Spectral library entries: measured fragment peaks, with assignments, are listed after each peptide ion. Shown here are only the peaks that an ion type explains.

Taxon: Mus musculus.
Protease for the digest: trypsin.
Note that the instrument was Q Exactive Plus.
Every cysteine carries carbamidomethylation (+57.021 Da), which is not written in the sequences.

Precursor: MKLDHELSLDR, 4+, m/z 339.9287
(102.055 17) immonium E,
(104.053 26) immonium M,
(110.071 33) immonium H,
(112.087 5) immonium R-NH3,
(158.092 10) y1-NH3,
(175.119 75) y1,
(273.118 14) y2-NH3,
(290.145 100) y2,
(366.177 7) internal LDH,
(377.680 4) b6++,
(382.133 4) internal DHE,
(403.229 27) y3,
(467.227 6) internal HELS,
(490.261 6) y4,
(494.269 4) internal KLDH,
(495.218 11) internal LDHE,
(625.312 9) b5,
(754.349 8) b6
Match probability: 99%

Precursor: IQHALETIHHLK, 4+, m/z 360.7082
(102.055 20) immonium E,
(110.072 99) immonium H,
(129.102 100) y1-H2O,
(130.086 39) y1-NH3,
(147.113 46) y1,
(242.184 4) y2-H2O,
(260.196 15) y2,
(379.207 6) b3,
(388.208 5) b7-H2O++,
(397.255 23) y3,
(433.219 6) b4-NH3,
(450.244 5) b4,
(534.316 24) y4,
(647.404 5) y5,
(748.445 4) y6,
(877.482 5) y7
Match probability: 99%

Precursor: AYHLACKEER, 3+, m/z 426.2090
(102.056 8) immonium E,
(110.072 100) immonium H,
(112.087 11) immonium R-NH3,
(133.043 14) immonium C(cam),
(136.076 98) immonium Y,
(158.093 8) y1-NH3,
(175.119 37) y1,
(207.113 61) a2,
(223.156 34) internal HL-CO,
(251.151 39) internal HL,
(301.129 21) internal YH,
(304.160 31) y2,
(322.187 5) internal HLA,
(348.176 9) y8+++,
(354.157 12) b3-H2O,
(361.168 10) y5++,
(372.167 23) b3,
(396.687 10) y6++,
(415.194 8) y3-H2O,
(433.205 44) y3,
(453.230 20) y7++,
(485.249 9) b4,
(521.760 21) y8++,
(561.301 21) y4,
(721.330 20) y5,
(792.367 50) y6,
(905.453 32) y7
Match probability: 99%

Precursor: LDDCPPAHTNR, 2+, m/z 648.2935
(110.072 3) immonium H,
(133.043 16) immonium C(cam),
(158.093 3) y1-NH3,
(169.097 2) internal PA,
(175.120 14) y1,
(201.124 5) a2,
(229.117 22) b2,
(248.068 3) internal DC-CO,
(266.150 2) internal PPA,
(276.065 10) internal DC,
(289.162 3) y2,
(344.143 22) b3,
(348.183 8) y6++,
(390.210 14) y3,
(391.092 8) internal DDC,
(396.709 28) y7++,
(476.179 9) a4,
(504.177 4) b4,
(527.268 19) y4,
(591.755 3) y10++,
(598.304 8) y5,
(695.360 57) y6,
(774.392 3) y7-H2O,
(775.385 9) y7-NH3,
(792.411 100) y7,
(952.437 12) y8,
(1050.444 2) y9-NH3,
(1067.460 10) y9,
(1182.490 3) y10
Match probability: 99%